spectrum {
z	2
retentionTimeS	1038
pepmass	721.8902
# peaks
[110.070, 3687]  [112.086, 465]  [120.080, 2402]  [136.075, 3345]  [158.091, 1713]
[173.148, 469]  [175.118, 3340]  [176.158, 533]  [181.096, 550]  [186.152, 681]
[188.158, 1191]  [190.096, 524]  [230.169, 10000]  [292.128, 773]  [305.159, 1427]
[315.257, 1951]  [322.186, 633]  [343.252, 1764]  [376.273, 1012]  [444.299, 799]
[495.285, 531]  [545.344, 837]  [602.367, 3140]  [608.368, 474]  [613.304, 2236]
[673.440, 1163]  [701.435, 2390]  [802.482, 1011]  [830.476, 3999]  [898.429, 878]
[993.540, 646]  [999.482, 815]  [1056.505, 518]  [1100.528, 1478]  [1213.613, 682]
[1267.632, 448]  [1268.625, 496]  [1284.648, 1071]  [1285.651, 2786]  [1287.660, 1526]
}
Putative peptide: (+229.16)-LTTGVEYQFR - 0.99
PTMs: a TMT 6/10/11-plex tag on the N-terminus | Elemental formula: C63[13C]4H104N15[15N]O19 | Theoretical neutral mass: 1441.7768 Da | Error: -7.6 ppm | Share of listed intensity explained: 73% | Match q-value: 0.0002 | Neutral mass: 1441.766 Da
Interpreted peaks:
112.086	imm. R-NH3
120.080	imm. F
136.075	imm. Y
158.091	y1-NH3
175.118	y1
230.169	whole tag
292.128	internal YQ
305.159	y2-NH3
315.257	a1
322.186	y2
343.252	b1
444.299	b2
545.344	b3
602.367	b4
613.304	y4
673.440	a5
701.435	b5
802.482	a6
830.476	b6
898.429	y7
993.540	b7
999.482	y8
1100.528	y9

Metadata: They suggest casein labelled with tandem mass tags (TMT) and measured in four runs, possibly as a method or standard test. Digestion enzyme: trypsin. The fragmentation method was HCD.